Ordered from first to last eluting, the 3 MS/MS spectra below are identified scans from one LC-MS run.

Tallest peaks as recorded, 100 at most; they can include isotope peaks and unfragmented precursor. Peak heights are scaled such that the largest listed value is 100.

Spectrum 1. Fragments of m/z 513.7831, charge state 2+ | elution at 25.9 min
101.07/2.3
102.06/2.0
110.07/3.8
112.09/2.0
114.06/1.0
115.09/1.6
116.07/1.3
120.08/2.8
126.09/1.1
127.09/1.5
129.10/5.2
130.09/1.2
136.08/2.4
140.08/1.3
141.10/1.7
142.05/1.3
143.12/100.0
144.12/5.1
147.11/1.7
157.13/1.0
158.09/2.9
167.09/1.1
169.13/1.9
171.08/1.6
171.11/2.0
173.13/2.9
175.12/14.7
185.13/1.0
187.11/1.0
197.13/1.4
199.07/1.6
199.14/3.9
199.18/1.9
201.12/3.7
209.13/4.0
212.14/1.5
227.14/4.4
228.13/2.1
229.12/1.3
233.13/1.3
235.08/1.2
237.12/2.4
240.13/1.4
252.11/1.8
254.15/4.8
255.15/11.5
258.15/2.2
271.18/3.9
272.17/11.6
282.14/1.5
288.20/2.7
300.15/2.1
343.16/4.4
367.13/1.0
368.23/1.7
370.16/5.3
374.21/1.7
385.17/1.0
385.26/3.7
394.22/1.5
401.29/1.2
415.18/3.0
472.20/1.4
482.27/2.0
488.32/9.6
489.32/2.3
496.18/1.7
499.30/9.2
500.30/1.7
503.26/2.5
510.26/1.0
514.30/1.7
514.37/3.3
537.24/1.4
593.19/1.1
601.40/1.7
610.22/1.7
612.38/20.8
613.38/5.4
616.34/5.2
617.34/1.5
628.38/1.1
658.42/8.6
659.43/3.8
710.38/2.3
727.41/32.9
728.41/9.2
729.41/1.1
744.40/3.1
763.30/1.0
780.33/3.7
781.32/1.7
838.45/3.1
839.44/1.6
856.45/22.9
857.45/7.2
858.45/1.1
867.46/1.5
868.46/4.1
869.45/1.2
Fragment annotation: y1 175.12, y3 385.26, y4 499.30, y5 612.38, y6 727.41, y7 856.45, b1 171.11, b2 300.15, b3 415.18, y1-NH3 158.09, y2-NH3 255.15, y3-NH3 368.23, y4-NH3 482.27, y6-NH3 710.38, y7-H2O 838.45, b2-H2O 282.14, a1 143.12, internal-DL-CO 201.12, internal-LN 228.13, internal-DL 229.12, internal-DLN 343.16, internal-EDLN 472.20, imm(E) 102.06, imm(R-NH3) 112.09, a1 iso1 144.12, y4 iso1 500.30, y5 iso1 613.38, y6 iso1 728.41, y7 iso1 857.45, y7 iso2 858.45
Best candidate: [+57.0215]-LEDLNLPR - fairly confident
Monoisotopic mass: 1025.5506 Da
Explained intensity: 62%
Backbone bonds with an ion: 6 of 7
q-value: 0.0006
Neutral mass: 1025.552 Da
Order not fixed by the main ion series: L6-P7

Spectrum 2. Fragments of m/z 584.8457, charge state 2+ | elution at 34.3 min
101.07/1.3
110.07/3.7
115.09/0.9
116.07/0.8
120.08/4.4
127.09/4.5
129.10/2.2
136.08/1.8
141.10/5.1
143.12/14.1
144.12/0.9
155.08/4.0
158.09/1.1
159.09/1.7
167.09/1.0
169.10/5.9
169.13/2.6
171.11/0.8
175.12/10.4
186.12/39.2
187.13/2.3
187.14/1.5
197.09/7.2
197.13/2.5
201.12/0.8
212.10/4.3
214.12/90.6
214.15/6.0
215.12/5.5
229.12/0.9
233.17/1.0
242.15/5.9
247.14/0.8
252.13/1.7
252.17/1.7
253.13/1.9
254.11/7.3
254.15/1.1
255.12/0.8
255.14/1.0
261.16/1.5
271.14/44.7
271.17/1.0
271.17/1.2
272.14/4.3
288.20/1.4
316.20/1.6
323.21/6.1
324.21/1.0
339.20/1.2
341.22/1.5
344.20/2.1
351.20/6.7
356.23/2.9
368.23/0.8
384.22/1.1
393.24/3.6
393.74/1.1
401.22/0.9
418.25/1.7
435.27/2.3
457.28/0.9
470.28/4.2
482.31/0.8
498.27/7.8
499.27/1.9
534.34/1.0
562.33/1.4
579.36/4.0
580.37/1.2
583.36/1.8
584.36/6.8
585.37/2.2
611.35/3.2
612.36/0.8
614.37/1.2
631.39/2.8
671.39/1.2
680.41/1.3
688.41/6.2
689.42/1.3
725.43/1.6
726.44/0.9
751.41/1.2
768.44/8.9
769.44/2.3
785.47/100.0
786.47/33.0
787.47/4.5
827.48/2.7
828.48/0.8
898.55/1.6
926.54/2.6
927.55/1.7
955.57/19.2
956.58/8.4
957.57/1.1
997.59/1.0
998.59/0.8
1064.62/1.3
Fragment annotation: y1 175.12, y2 288.20, y3 435.27, y4 534.34, y5 631.39, y5++ 316.20, y6 688.41, y7 785.47, y7++ 393.24, y8 898.55, y9 955.57, b2 214.12, b3 271.14, b4 384.22, y1-NH3 158.09, y3-NH3 418.25, y5-NH3 614.37, y6-NH3 671.39, y7-NH3 768.44, b2-NH3 197.09, b3-H2O 253.13, b3-NH3 254.11, a2 186.12, a4 356.23, internal-PG-CO 127.09, internal-GI-CO 143.12, internal-PG 155.08, internal-PV-CO 169.13, internal-GI 171.11, internal-PV 197.13, internal-FI-CO 233.17, internal-VF 247.14, internal-PGP 252.13, internal-GPV 254.15, internal-FI 261.16, internal-PVF 344.20, internal-PGPV 351.20, internal-GPVF 401.22, internal-PVFI 457.28, internal-PGPVF 498.27, internal-PGPVFI 611.35, imm(F) 120.08, internal-GI-CO iso1 144.12, a2 iso1 187.13, b2 iso1 215.12, b3-NH3 iso1 255.12, b3 iso1 272.14, y7++ iso1 393.74, internal-PGPVF iso1 499.27, internal-PGPVFI iso1 612.36, y6 iso1 689.42, y7-NH3 iso1 769.44, y7 iso1 786.47, y7 iso2 787.47, y9 iso1 956.58, y9 iso2 957.57
Best candidate: NVGIPGPVFIR - confident
Monoisotopic mass: 1167.6764 Da
Explained intensity: 83%
Backbone bonds with an ion: 9 of 10
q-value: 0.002
Neutral mass: 1167.677 Da
Order not fixed by the main ion series: N1-V2

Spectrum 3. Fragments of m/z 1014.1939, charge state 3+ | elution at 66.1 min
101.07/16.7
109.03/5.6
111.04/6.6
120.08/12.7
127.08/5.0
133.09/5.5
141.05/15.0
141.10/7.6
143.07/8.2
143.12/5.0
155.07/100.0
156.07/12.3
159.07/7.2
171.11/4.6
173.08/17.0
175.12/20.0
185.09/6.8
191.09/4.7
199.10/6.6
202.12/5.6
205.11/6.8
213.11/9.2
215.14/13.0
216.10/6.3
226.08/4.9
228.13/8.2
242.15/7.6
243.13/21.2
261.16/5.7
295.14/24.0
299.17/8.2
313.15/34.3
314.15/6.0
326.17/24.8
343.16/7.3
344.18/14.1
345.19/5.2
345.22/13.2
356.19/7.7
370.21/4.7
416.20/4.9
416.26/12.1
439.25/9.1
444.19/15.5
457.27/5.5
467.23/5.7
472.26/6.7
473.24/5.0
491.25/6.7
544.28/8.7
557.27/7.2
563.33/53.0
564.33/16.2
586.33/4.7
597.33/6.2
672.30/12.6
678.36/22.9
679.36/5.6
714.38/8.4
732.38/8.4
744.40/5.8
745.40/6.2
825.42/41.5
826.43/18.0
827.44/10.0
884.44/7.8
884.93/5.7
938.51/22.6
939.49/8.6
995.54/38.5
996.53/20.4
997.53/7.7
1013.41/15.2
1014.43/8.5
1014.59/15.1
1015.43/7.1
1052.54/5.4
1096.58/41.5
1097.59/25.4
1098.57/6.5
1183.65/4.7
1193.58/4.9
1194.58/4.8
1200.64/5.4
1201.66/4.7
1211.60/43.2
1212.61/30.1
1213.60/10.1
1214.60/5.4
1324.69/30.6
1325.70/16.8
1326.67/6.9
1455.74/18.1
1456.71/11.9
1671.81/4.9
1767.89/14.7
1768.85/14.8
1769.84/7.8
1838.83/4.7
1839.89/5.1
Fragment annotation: y1 175.12, y3 345.22, y4 416.26, y5 563.33, y6 678.36, y7 825.42, y8 938.51, y9 995.54, y10 1096.58, y11 1211.60, y12 1324.69, y13 1455.74, y16 1767.89, y16++ 884.44, b2 243.13, b3 344.18, b4 457.27, b7 732.38, b11 1200.64, y11-H2O 1193.58, b3-H2O 326.17, b4-H2O 439.25, b5-H2O 586.33, b7-H2O 714.38, b11-NH3 1183.65, a2 215.14, internal-GL-CO 143.12, internal-GL 171.11, internal-PS 185.09, internal-SQ 216.10, internal-NI 228.13, internal-LQ 242.15, internal-IF 261.16, internal-PSQ-H2O 295.14, internal-GLQ 299.17, internal-PSQ 313.15, internal-LQN 356.19, internal-AGLQ 370.21, internal-PSQM 444.19, internal-ETIF 491.25, internal-PSQML 557.27, internal-PSQMLD 672.30, imm(Q) 101.07, imm(F) 120.08, internal-PSQ iso1 314.15, b3 iso1 345.19, y5 iso1 564.33, y6 iso1 679.36, y7 iso1 826.43, y16++ iso1 884.93, y9 iso1 996.53, y9 iso2 997.53, y10 iso1 1097.59, y11-H2O iso1 1194.58, b11 iso1 1201.66, y11 iso1 1212.61, y12 iso1 1325.70
Best candidate: IETIFAGLQNIAPSQMLDTGLFDFAGLR selected as M+2 - confident
Monoisotopic mass: 3037.5583 Da
Explained intensity: 67%
Backbone bonds with an ion: 18 of 27
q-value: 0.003
Neutral mass: 3039.560 Da (M+2 peak)
Order not fixed by the main ion series: I1-E2, F5-G7, L8-I11, P13-Q15, G26-L27

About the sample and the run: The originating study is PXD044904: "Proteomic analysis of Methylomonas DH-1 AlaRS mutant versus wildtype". Species: Methylomonas sp. The study asks why a single-point mutation (L219M) in alanyl-tRNA synthetase raises lactate tolerance in the methanotroph Methylomonas sp. DH-1. Whole-cell proteomes of strains carrying wild-type AlaRS or AlaRS L219M were compared under normal growth and lactate stress. Sample conditions: strain: DH-1; material: cells; medium: nitrate mineral salts medium with 20% methane. Digested with trypsin. Acquisition: HCD on Q Exactive Plus.